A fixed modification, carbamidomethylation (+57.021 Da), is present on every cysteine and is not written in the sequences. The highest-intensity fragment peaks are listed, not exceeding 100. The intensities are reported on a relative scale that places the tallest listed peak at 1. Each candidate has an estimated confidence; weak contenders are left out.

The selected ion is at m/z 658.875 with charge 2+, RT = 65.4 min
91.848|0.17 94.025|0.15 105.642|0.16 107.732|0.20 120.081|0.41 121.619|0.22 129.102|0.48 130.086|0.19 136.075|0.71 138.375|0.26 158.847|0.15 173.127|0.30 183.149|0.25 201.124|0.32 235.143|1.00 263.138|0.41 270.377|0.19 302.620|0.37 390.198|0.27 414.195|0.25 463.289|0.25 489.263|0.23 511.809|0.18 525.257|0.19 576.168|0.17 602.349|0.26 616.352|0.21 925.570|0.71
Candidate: VYEPLLIVGADK (prob. 0.90)
Modified residues: none
Elemental formula: C62H101N13O18
Cleavages seen: 5 of 11
Order taken from the database: V1-Y2, P4-L6, G9-K12
Matched peaks:
390.20	y4
489.26	y5
602.35	y6
925.57	y9
463.29	y9^2
263.14	b2
129.10	y1-18
130.09	y1-17
235.14	a2
136.08	immonium Y

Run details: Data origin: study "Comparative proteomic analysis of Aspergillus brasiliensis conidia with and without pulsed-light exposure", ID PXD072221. Organism of origin: Aspergillus brasiliensis CBS 101740. Sample conditions: strain: CBS 101740; material: conidia; treatment: pulsed light; dose: 1.24 J/cm2. The peptides come from proteins digested with trypsin. Instrument | Q Exactive HF.